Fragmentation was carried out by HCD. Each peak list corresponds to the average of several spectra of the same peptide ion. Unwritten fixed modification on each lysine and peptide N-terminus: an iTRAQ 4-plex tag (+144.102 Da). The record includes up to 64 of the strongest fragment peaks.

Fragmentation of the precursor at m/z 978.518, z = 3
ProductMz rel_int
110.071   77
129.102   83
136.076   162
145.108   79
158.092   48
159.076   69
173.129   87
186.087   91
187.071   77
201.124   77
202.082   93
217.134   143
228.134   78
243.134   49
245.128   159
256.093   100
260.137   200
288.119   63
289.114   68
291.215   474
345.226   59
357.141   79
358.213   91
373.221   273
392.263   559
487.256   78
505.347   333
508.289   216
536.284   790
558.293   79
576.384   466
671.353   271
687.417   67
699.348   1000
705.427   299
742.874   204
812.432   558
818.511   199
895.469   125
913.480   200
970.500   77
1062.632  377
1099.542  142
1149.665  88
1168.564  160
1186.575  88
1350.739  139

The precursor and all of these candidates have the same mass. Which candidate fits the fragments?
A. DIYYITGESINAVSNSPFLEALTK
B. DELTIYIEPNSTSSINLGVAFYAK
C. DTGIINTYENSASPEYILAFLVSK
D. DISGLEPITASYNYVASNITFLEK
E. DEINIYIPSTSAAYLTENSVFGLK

Answer: A
In terms of matched b and y ions, the counts are 18 for A, 2 for B, 2 for C, 3 for D and 2 for E.

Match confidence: 99%
Labelled peaks: Imm-Y (136.08), intact tag (145.11), internal-NA-CO (158.09), internal-TG (159.08), internal-SI-CO (173.13), internal-NA (186.09), internal-GE (187.07), internal-SI (201.12), internal-SN (202.08), internal-PF-CO (217.13), internal-IN (228.13), internal-LE (243.13), internal-PF (245.13), b1 (260.14), internal-TGE (288.12), internal-SNS (289.11), y1 (291.22), a2 (345.23), internal-PFL (358.21), b2 (373.22), y2 (392.26), internal-PFLE (487.26), y3 (505.35), a3 (508.29), b3 (536.28), internal-PFLEA (558.29), y4 (576.38), a4 (671.35), y5-H2O (687.42), b4 (699.35), y5 (705.43), b5 (812.43), y6 (818.51), b6-H2O (895.47), b6 (913.48), b7 (970.50), y8 (1062.63), b8 (1099.54), y9 (1149.67), b9-H2O (1168.56), b9 (1186.58), y11 (1350.74)